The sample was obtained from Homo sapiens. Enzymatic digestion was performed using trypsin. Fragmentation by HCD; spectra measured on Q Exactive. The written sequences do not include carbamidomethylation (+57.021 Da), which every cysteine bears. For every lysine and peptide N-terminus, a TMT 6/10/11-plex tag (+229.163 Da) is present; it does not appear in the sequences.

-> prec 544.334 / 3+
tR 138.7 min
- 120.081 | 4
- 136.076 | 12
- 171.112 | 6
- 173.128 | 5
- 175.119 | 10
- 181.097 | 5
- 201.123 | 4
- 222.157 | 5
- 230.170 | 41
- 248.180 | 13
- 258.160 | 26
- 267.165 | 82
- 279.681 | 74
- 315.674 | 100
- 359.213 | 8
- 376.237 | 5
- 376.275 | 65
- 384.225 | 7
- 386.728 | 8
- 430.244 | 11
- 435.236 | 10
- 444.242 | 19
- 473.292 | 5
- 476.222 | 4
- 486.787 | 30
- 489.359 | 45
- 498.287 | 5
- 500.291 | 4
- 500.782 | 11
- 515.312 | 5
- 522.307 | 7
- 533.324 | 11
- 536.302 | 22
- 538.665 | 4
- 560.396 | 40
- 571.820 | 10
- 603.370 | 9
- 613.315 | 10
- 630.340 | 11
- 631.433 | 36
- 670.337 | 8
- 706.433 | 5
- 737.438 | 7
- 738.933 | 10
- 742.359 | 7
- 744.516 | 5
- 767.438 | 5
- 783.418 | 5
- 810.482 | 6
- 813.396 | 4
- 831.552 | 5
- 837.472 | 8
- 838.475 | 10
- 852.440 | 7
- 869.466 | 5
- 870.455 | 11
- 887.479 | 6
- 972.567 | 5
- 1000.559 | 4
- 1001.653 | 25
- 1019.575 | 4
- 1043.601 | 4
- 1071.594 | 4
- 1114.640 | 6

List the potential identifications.
ERN[Deamidated]GLSLAALK (very strong)

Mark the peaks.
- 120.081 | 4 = ?
- 136.076 | 12 = ?
- 171.112 | 6 = internal-GL
- 173.128 | 5 = internal-LS-CO
- 175.119 | 10 = ?
- 181.097 | 5 = ?
- 201.123 | 4 = internal-LS
- 222.157 | 5 = ?
- 230.170 | 41 = tag ion
- 248.180 | 13 = ?
- 258.160 | 26 = b2++
- 267.165 | 82 = ?
- 279.681 | 74 = ?
- 315.674 | 100 = b3++
- 359.213 | 8 = b1
- 376.237 | 5 = ?
- 376.275 | 65 = y1
- 384.225 | 7 = ?
- 386.728 | 8 = ?
- 430.244 | 11 = ?
- 435.236 | 10 = b6-H2O++
- 444.242 | 19 = b6++
- 473.292 | 5 = ?
- 476.222 | 4 = ?
- 486.787 | 30 = ?
- 489.359 | 45 = y2
- 498.287 | 5 = b2-NH3
- 500.291 | 4 = ?
- 500.782 | 11 = b7++
- 515.312 | 5 = b2
- 522.307 | 7 = ?
- 533.324 | 11 = ?
- 536.302 | 22 = b8++
- 538.665 | 4 = ?
- 560.396 | 40 = y3
- 571.820 | 10 = b9++
- 603.370 | 9 = ?
- 613.315 | 10 = b3-NH3
- 630.340 | 11 = b3
- 631.433 | 36 = y4
- 670.337 | 8 = b4-NH3
- 706.433 | 5 = ?
- 737.438 | 7 = ?
- 738.933 | 10 = ?
- 742.359 | 7 = ?
- 744.516 | 5 = y5
- 767.438 | 5 = ?
- 783.418 | 5 = b5-NH3
- 810.482 | 6 = ?
- 813.396 | 4 = ?
- 831.552 | 5 = y6
- 837.472 | 8 = ?
- 838.475 | 10 = ?
- 852.440 | 7 = ?
- 869.466 | 5 = b6-H2O
- 870.455 | 11 = b6-NH3
- 887.479 | 6 = b6
- 972.567 | 5 = a7
- 1000.559 | 4 = b7
- 1001.653 | 25 = y8
- 1019.575 | 4 = ?
- 1043.601 | 4 = a8
- 1071.594 | 4 = b8
- 1114.640 | 6 = ?

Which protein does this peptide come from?
Histone H1.5 (H1-5, P16401), residues 56 to 66.

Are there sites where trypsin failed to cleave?
1 left uncut: after R2.